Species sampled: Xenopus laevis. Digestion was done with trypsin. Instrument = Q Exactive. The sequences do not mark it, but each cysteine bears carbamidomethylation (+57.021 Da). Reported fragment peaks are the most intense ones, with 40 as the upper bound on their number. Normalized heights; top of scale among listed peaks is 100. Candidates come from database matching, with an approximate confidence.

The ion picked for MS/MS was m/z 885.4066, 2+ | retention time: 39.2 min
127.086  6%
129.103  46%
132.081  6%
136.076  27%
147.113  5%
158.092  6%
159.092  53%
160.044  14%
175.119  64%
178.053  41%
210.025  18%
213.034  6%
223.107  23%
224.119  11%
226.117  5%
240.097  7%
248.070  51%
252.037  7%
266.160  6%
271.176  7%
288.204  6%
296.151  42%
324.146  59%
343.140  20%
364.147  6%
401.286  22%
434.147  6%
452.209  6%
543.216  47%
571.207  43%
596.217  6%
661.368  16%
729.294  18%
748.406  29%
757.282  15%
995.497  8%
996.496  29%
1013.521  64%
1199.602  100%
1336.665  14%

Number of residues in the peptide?
13 amino acid residues.

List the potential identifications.
SCWHWQHSMEILR
Probability correct: 99%
Next best: none

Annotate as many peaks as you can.
- 158.09: y1-NH3
- 159.09: immonium W
- 175.12: y1
- 248.07: b2
- 271.18: y2-NH3
- 288.20: y2
- 296.15: int. WH-CO
- 324.15: int. WH
- 401.29: y3
- 434.15: b3
- 543.22: a4
- 571.21: b4
- 661.37: y5
- 729.29: a5
- 748.41: y6
- 757.28: b5
- 995.50: y8-H2O
- 996.50: y8-NH3
- 1013.52: y8
- 1199.60: y9
- 1336.67: y10